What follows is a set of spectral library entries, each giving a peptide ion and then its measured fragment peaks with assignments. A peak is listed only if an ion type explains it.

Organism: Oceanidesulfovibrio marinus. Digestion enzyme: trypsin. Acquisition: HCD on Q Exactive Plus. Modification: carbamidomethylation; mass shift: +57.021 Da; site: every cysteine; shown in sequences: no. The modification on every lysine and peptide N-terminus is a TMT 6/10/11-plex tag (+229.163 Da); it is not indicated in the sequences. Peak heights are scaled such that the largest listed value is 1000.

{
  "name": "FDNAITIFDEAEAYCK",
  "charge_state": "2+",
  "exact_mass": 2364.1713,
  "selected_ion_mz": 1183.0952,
  "mz_values": [136.076,230.170,349.243,376.275,377.238,392.145,492.265,536.306,578.312,589.282,606.308,649.351,677.345,699.369,762.434,770.406,773.407,790.430,863.487,873.465,891.477,899.450,970.485,976.570,986.552,1004.561,1081.516,1099.528,1151.633,1174.089,1174.586,1214.552,1266.655,1343.611,1361.625,1395.695,1466.741,1474.707,1575.757,1595.777,1666.820,1688.841,1759.874,1760.880,1829.877,1873.919,1988.948,1989.924],
  "intensity_values": [50,860,131,449,274,24,1000,538,47,24,322,194,729,402,164,475,28,830,24,150,411,167,206,34,194,332,66,426,156,236,436,225,342,26,450,103,68,197,393,120,96,109,47,66,61,146,73,64],
  "ann": ["Imm-Y","whole tag","a1","y1","b1","FDE internal","b2","y2","a3","b3-NH3","b3","a4","b4","y3","a5","y4","b5-NH3","b5","a6","b6-H2O","b6","y5","y6","a7","b7-H2O","b7","y7-H2O","y7","b8","precursor-H2O^2+","precursor-NH3^2+","y8","b9","y9-H2O","y9","b10","b11","y10","y11","b12","b13","y12","y13","y13 iso1","b14","y14","y15","b15"]
}
Confidence: 0.99

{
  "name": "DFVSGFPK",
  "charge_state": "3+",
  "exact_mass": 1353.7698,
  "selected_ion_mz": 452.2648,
  "mz_values": [120.081,145.061,230.170,237.168,302.149,345.196,376.275,464.270,473.328,492.265,563.338,591.333,660.356,677.421,678.365,707.391,717.376,735.387,854.461,882.455],
  "intensity_values": [1000,11,121,513,16,77,297,42,742,221,27,104,33,11,90,23,73,345,44,22],
  "ann": ["Imm-F","SG internal","whole tag","y2^2+","GFP internal","b1","y1","a2","y2","b2","a3","b3","b4-H2O","y4","b4","a5","b5-H2O","b5","a6","b6"]
}
Confidence: 0.99

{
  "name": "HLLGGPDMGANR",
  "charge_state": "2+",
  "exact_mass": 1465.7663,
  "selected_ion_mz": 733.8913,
  "mz_values": [110.072,112.087,158.092,175.119,212.103,230.170,272.135,339.234,367.229,417.220,452.317,460.265,480.313,541.776,548.261,554.294,593.396,646.259,650.418,707.440,724.889,725.383,760.337,817.358,874.383,919.520,987.466,1050.565,1100.553],
  "intensity_values": [59,42,56,429,25,1000,55,185,742,69,75,104,575,46,970,89,343,32,149,83,140,178,36,100,367,439,360,44,351],
  "ann": ["Imm-H","Imm-R-NH3","y1-NH3","y1","GGP internal","whole tag","y2-NH3","a1","b1","y4","a2","b7^2+","b2","y11-H2O^2+","y5","b9^2+","b3","y6-NH3","b4","b5","precursor-H2O^2+","precursor-NH3^2+","y7","y8","y9","b7","y10","b8","y11"]
}
Confidence: 0.99

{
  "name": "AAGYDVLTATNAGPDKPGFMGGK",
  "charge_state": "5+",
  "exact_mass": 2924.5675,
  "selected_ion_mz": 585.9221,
  "mz_values": [104.053,115.050,120.081,136.076,145.097,155.081,173.092,186.087,197.128,213.087,215.139,216.098,217.152,230.170,245.663,269.124,287.134,301.207,302.150,311.183,372.244,376.275,429.265,433.190,433.297,461.754,490.318,497.951,516.959,564.336,570.345,592.329,621.359,627.366,640.385,697.897,698.401,707.355,724.420,746.423,768.430,774.933,806.424,810.452,825.449,867.474,871.486,919.507,922.502,1002.540],
  "intensity_values": [139,26,329,167,61,169,92,49,67,42,31,54,53,362,42,36,66,57,103,49,45,439,142,28,188,178,804,55,47,27,120,115,245,149,184,48,79,1000,26,316,48,307,512,98,47,43,28,107,189,42],
  "ann": ["Imm-M","GG internal","Imm-F","Imm-Y","TA-CO internal","GP internal","TA internal","NA internal","LT-H2O internal","PD internal","LT internal","TN internal","y2^2+","whole tag","y3^2+","ATN-H2O internal","ATN internal","b1","PGF internal","y4^2+","b2","y1","b3","PGFM internal","y2","y7^2+","y3","y10^3+","y11^3+","a4","PDK internal","b4","y4","GPDK internal","y8^2+","y9^2+","y9^2+ iso1","b5","PDKPG internal","y10^2+","y5","y11^2+","b6","y12^2+","y6","y13^2+","PDKPGF internal","b7","y7","b16^2+"]
}
Confidence: 0.99